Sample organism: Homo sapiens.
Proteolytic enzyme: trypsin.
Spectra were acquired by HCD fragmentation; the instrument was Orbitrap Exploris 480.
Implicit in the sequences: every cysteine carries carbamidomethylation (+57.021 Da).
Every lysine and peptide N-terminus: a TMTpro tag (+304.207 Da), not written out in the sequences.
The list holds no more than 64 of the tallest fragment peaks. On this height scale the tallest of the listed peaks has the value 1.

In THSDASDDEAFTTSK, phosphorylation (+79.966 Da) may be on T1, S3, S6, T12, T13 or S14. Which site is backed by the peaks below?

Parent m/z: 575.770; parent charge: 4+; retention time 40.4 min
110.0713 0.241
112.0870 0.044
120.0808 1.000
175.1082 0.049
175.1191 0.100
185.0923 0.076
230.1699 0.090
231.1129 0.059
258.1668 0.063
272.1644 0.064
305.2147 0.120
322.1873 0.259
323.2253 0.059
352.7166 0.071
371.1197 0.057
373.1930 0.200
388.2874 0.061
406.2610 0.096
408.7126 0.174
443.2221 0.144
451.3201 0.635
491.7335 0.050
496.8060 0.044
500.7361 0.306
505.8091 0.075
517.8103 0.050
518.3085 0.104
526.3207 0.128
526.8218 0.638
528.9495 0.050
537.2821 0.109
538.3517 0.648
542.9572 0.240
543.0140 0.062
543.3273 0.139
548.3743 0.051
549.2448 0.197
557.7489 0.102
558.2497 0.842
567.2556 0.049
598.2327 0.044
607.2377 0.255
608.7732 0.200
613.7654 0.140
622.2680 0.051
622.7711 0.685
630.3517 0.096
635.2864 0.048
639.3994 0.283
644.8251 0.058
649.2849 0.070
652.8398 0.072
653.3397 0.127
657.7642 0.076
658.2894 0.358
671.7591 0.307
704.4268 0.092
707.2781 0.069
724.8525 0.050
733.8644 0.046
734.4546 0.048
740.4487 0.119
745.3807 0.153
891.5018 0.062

The ion evidence from b(4)^2 at 373.1930, b(5)^2 at 408.7126 and b(4) at 745.3807 matches a modified S6 and not a modification on S3. Ion(s) b(4)^2 at 373.1930, b(5)^2 at 408.7126 and b(4) at 745.3807: match for S6, no match for T1. A modification at S6 accounts for b(8)^2 at 607.2377, b(9)^2 at 671.7591 and y(4) at 740.4487, whereas one at T12 does not. The modification is assigned to S6: THSDAS[Phospho]DDEAFTTSK.

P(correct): 99%
Annotated peaks: {"immonium F": 120.0808, "b(8)-98^2": 558.2497, "b(9)-98^2": 622.7711, "y(2)": 538.3517, "y(1)": 451.3201, "b(10)-98^2": 658.2894, "b(9)^2": 671.7591, "b(7)-98^2": 500.7361, "y(3)": 639.3994, "b(8)^2": 607.2377, "immonium H": 110.0713, "b(4)^2": 373.1930, "b(5)^2": 408.7126, "b(4)": 745.3807, "b(6)-98^2": 443.2221, "whole tag": 305.2147, "y(4)": 740.4487, "b(3)": 630.3517, "b(1)": 406.2610, "b(10)^2": 707.2781, "b(2)^2": 272.1644, "b(8)-18^2": 598.2327}